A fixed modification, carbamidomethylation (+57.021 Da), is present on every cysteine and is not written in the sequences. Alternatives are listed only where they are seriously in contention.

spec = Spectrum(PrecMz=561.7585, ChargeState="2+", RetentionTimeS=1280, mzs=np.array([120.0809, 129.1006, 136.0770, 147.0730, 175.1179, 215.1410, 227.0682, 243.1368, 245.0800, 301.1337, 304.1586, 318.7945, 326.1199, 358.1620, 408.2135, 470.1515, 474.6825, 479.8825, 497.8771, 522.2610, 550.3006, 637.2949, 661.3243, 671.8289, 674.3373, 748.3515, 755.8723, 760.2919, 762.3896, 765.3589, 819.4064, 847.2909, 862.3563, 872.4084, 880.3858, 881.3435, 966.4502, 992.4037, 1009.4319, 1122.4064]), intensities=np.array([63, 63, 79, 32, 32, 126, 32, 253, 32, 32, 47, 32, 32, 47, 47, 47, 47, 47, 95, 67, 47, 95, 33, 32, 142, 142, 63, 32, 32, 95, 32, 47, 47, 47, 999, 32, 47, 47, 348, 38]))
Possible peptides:
- IEDQDAFER (99%)
Molecular formula: C47H71N13O19 | Intensity explained: 64% | Cleavages seen: 7 of 8 | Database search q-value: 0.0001
Labelled peaks:
- imm(F), 120.0809
- y(1), 175.1179
- a(2), 215.1410
- int. ED-H2O, 227.0682
- b(2), 243.1368
- int. ED, 245.0800
- y(2), 304.1586
- b(3), 358.1620
- y(4), 522.2610
- y(5), 637.2949
- y(6), 765.3589
- y(7)-H2O, 862.3563
- y(7), 880.3858
- y(8)-NH3, 992.4037
- y(8), 1009.4319

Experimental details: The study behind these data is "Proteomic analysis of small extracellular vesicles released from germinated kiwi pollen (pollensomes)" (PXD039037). The sample material stems from Actinidia chinensis. The sample: material: extracellular vesicles from pollen; treatment: germinated pollen; medium: germination medium (10% sucrose, boric acid, calcium nitrate). The enzyme used for digestion was trypsin. Mass spectrometer used: TripleTOF 6600.